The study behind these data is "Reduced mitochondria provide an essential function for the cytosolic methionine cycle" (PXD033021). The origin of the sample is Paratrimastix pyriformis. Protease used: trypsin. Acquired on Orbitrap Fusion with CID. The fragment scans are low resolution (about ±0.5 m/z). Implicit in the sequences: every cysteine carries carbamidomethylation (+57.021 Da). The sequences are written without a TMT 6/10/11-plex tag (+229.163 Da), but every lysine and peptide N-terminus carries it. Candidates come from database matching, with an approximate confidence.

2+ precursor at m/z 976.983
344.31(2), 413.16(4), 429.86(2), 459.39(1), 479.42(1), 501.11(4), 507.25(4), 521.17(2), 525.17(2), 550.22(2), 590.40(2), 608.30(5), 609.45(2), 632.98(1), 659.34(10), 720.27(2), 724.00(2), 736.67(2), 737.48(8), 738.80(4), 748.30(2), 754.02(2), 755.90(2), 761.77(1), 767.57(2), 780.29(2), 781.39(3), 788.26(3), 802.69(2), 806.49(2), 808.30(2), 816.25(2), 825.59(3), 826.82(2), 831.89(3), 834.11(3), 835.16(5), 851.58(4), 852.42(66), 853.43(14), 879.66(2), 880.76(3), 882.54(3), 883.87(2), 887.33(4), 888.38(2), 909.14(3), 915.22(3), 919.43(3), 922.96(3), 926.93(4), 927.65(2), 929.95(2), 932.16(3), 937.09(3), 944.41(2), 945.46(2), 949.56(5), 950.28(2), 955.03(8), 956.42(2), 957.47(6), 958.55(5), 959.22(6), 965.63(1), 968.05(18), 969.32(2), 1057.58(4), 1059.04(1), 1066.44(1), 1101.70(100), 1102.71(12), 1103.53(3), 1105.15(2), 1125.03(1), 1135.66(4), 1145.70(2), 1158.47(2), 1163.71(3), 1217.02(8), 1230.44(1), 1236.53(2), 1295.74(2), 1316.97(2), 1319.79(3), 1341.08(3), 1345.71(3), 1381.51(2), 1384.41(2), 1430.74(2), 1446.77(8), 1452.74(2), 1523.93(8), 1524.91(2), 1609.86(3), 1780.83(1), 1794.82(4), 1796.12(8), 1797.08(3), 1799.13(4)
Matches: {"NYTEDPTLMSAAPGTR": "99%"}
PTMs: only the fixed ones
Formula: C80[13C]4H134N21[15N]O29S
Calculated mass: 1951.9512 Da
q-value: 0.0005
Organism: Paratrimastix pyriformis
Peak assignments: b2 = 507.25 | b3-H2O = 590.40 | b3 = 608.30 | b3 isotope = 609.45 | y7 = 659.34 | b4 = 737.48 | b5 = 852.42 | b5 isotope = 853.43 | b6 = 949.56 | prec-H2O++ = 968.05 | y11 = 1101.70 | y11 isotope = 1102.71 | a8 = 1135.66 | b8 = 1163.71 | y12 = 1217.02 | y13 = 1345.71 | y14 = 1446.77 | b12 = 1523.93 | b12 isotope = 1524.91 | y15 = 1609.86